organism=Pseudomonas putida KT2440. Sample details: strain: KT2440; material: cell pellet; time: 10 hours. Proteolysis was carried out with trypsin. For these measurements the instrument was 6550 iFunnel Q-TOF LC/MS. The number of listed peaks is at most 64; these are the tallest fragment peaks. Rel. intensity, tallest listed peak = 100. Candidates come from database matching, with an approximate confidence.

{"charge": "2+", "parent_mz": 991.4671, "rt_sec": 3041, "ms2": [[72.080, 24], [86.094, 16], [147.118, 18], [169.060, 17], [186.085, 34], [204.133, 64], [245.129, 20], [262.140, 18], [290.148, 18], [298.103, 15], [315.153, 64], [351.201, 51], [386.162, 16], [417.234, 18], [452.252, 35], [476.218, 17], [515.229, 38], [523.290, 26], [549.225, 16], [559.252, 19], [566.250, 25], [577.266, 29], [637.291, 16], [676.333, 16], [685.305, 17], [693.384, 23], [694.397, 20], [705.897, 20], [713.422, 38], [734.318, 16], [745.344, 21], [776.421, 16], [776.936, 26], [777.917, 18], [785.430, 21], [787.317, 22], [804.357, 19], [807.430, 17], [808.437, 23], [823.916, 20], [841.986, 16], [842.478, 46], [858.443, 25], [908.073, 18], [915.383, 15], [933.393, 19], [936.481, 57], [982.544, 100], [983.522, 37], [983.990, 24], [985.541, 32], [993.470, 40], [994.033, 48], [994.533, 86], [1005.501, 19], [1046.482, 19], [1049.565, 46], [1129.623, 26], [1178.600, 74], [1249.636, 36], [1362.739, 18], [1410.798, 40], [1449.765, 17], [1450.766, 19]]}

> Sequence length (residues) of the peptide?
It contains 19 residues.

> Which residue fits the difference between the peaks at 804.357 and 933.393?
The difference is 129.036, which corresponds to glutamate (E), residue mass 129.043.

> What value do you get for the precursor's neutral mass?
1980.920 Da, the result of (m/z minus 1.00728) times 2.

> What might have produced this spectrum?
NAESMSLAEIENGIATFGK
Est. probability: 99%

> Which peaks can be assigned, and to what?
- 86.094: imm L/I
- 169.060: b2-NH3
- 186.085: b2
- 204.133: y2
- 298.103: b3-NH3
- 351.201: y3
- 452.252: y4
- 523.290: y5
- 693.384: y7
- 787.317: b8-NH3
- 804.357: b8
- 807.430: y8
- 915.383: b9-H2O
- 933.393: b9
- 936.481: y9
- 1046.482: b10
- 1049.565: y10
- 1178.600: y11
- 1249.636: y12
- 1362.739: y13
- 1449.765: y14
- 1450.766: y14 M+1

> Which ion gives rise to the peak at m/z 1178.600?
What appears at m/z 1178.600 is y11, namely the last 11 residues (EIENGIATFGK), charge 1+.

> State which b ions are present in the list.
b2, b8, b9 and b10.